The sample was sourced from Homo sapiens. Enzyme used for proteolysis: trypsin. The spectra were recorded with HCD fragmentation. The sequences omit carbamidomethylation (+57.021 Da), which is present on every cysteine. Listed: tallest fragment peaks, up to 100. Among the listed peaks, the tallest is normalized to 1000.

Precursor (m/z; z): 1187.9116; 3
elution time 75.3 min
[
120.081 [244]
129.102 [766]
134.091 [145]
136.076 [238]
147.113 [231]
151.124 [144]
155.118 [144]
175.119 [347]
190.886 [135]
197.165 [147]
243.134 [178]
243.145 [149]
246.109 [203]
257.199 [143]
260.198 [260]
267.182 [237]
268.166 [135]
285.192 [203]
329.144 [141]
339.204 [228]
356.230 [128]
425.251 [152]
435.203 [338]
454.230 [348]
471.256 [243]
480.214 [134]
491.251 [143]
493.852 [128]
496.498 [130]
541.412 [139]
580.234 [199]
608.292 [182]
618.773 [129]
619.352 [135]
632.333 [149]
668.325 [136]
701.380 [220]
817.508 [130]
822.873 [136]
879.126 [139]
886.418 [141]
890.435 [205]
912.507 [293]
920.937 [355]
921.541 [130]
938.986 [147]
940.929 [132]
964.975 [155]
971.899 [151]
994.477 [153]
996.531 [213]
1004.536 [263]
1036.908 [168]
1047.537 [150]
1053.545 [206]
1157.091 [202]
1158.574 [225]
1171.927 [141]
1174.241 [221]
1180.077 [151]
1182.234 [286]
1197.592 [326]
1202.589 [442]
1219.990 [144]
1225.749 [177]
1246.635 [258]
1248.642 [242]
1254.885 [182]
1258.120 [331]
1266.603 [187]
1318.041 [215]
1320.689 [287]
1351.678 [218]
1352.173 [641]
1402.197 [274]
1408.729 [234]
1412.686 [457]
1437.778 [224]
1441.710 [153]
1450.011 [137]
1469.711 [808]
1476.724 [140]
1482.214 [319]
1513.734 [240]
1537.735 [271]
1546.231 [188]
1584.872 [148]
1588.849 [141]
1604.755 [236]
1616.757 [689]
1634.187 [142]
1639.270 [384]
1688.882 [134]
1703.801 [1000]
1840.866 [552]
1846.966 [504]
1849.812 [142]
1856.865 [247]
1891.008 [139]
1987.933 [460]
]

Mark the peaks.
y17 (1703.801), y15 (1469.711), y16 (1616.757), y26++ isotope (1352.173), y18 (1840.866), y19 (1987.933), y14 (1412.686), y23++ (1202.589), y31++ (1639.270), y18++ (920.937), b4-NH3 (454.230), y1 (175.119), y3 (435.203), y24-NH3++ (1258.120), y11 (1197.592), y28++ (1482.214), prec-NH3+++ (1182.234), y27++ (1402.197), y29-NH3++ (1537.735), Imm-F (120.081), b4 (471.256), b2-H2O (267.182), b3-NH3 (339.204), y26++ (1351.678), y8 (996.531), y9 (1053.545), b2 (285.192), internal TGS (246.109), y29++ (1546.231), b11++ (608.292), b17-NH3++ (964.975), y19++ (994.477), a2 (257.199), b2-NH3 (268.166), b3 (356.230)

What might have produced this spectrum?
{"[Carbamyl]-KLADQCTGLQGFLVFHSFGGGTGSGFTSLLMER": 0.98}

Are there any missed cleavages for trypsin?
1 missed: after K1.

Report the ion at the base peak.
m/z 1703.801 is assigned as y17, that is, the last 17 residues (SFGGGTGSGFTSLLMER), charge 1+.

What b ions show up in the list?
b2, b3, b4 and b11.